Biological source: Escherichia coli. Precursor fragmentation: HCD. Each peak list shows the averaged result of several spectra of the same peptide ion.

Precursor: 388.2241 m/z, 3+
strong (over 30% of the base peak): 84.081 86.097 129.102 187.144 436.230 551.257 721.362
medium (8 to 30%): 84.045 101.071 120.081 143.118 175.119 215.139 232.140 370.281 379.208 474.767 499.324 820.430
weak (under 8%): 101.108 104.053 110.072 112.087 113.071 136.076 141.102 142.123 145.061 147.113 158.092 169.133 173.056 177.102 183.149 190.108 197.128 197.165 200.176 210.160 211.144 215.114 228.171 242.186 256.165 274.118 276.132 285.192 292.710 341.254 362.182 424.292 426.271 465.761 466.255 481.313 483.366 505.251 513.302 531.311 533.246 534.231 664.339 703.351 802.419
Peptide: TIKVGIN[Deamidated]GFGR
Estimated confidence: high
Chemical formula: C52H87N15O15
Matched intensity: 71%
Backbone bonds with an ion: 10 of 10
Source protein: Glyceraldehyde-3-phosphate dehydrogenase A (gapA, P0A9B2)
Residues: 2-12
Annotation: a2 187.144, immonium L/I 86.097, y4 436.230, y5 551.257, immonium K-NH3 84.081, y7 721.362, y2 232.140, y9²⁺ 474.767, y8 820.430, immonium F 120.081, y3 379.208, y1 175.119, b5 499.324, b2 215.139, y5-NH3 534.231, int IK 242.186, y2-NH3 215.114, int N[Deamidated]G-CO 145.061, y1-NH3 158.092, int KVG 285.192, int N[Deamidated]G 173.056, immonium K 101.108, y3²⁺ 190.108, int KV 228.171, b4-H2O 424.292, y5²⁺ 276.132, b2-H2O 197.128, y6 664.339, immonium R-NH3 112.087, b5-H2O 481.313, int IKV 341.254, y3-NH3 362.182, y10²⁺ 531.311, int KV-CO 200.176